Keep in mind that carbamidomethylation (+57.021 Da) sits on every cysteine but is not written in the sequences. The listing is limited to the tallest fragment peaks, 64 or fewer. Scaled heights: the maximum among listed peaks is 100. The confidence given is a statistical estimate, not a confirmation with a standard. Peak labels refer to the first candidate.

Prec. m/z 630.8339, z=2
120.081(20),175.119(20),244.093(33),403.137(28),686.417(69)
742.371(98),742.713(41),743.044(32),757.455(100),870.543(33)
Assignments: 175.119 y1, 244.093 b3, 686.417 y6, 757.455 y7, 870.543 y8
Sequence: DAGM[Oxidation]IAGLEVLR
Certainty: good
Mods: oxidation on M4 | Calculated mass: 1259.6544 Da | Measured neutral mass: 1259.653 Da | Residues whose order the peaks leave open: D1-G3, G7-L11

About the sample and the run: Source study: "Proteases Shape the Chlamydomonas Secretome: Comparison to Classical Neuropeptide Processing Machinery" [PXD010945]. The analysed material came from Chlamydomonas reinhardtii. Soluble secretome of mating Chlamydomonas reinhardtii gametes (plus and minus mixed) was analysed to find proteases and cleaved extracellular matrix proteins such as pherophorins. Proteins were fractionated by SDS-PAGE gel slices and identified by LC-MS/MS. Runs are replicate secretome preparations without a comparison between conditions. The peptides result from digestion with trypsin. Measured on Orbitrap Fusion.